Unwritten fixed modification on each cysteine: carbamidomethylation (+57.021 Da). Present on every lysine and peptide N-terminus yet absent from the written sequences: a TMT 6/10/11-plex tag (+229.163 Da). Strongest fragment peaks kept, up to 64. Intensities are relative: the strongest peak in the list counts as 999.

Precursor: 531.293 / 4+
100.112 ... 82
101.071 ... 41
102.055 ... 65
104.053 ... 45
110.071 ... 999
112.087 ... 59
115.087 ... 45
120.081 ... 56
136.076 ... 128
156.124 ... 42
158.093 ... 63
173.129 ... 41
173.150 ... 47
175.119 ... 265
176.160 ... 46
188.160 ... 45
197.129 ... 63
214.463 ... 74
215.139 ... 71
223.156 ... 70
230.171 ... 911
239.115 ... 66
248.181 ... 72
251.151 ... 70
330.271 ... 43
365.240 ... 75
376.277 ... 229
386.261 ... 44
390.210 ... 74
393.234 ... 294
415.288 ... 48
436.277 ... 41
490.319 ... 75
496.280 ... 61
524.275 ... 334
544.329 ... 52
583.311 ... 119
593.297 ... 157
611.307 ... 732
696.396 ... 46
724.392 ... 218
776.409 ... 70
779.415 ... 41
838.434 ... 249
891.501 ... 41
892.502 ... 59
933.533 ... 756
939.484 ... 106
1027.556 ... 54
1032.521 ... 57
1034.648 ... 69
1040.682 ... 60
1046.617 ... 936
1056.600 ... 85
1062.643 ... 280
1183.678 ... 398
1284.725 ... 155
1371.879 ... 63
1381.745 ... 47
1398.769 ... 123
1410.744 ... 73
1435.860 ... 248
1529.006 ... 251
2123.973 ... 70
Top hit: YMSINTHLGKEQSR - 0.99
Modifications: only the fixed ones | Formula: C86[13C]8H154N24[15N]2O27S | Explained intensity: 75% | Bonds covered: 10 of 13 | Stretches of unproven order: G9-E11, Q12-S13
Labelled peaks: 175.119 y1 +R, 390.210 y3 +QS, 933.533 y6 +GKE, 1046.617 y7 +L, 1183.678 y8 +H, 1284.725 y9 +T, 1398.769 y10 +N, 393.234 b1 +Y, 524.275 b2 +M, 611.307 b3 +S, 724.392 b4 +I, 838.434 b5 +N, 939.484 b6 +T, 158.093 y1-17, 1381.745 y10-17, 593.297 b3-18, 365.240 a1, 496.280 a2, 583.311 a3, 696.396 a4, 223.156 int(HL-28), 239.115 int(TH), 251.151 int(HL), 415.288 int(GK), 544.329 int(GKE), 101.071 imm(Q), 102.055 imm(E), 104.053 imm(M), 110.071 imm(H), 112.087 imm(R-17), 136.076 imm(Y), 230.171 tag ion

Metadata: Taxon: Homo sapiens. Sample conditions: strain: iPSC line with NKX2-1 GFP and SFTPC tdTomato reporters; material: iPSC-derived alveolar epithelial type 2 cells; genotype: doxycycline-inducible KRAS G12D in AAVS1; extract: whole proteome; tmt mix: doxycycline vs vehicle. Protease: trypsin. Tandem mass spectra were obtained on Q Exactive HF-X. Processing: isotope clusters collapsed and converted to charge 1; other peaks left as measured.